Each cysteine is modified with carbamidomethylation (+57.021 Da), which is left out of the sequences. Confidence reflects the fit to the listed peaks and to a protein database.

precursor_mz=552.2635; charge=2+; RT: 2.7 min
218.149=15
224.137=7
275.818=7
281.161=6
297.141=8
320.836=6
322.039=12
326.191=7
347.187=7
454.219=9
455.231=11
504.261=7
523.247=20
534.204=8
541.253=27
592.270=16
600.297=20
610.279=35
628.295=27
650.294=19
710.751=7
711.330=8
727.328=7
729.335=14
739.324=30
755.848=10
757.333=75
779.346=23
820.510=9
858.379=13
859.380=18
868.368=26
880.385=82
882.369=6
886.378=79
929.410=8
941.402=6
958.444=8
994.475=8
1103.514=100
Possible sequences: no peptide assigned
Observed mass: 1102.512 Da

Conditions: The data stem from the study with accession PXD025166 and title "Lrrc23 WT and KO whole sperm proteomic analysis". organism=Mus musculus. Sperm lysed in 6 M urea, methanol-chloroform precipitation, Rapigest, DTT reduction, iodoacetamide alkylation, in-solution trypsin digestion, C18 tip cleanup; nanoLC C18 18-min gradient on timsTOF Pro, positive mode. Sample conditions: material: sperm; genotype: wild type; extract: urea lysate, trypsin digest. Proteins were digested with trypsin. The instrument in this experiment was timsTOF Pro.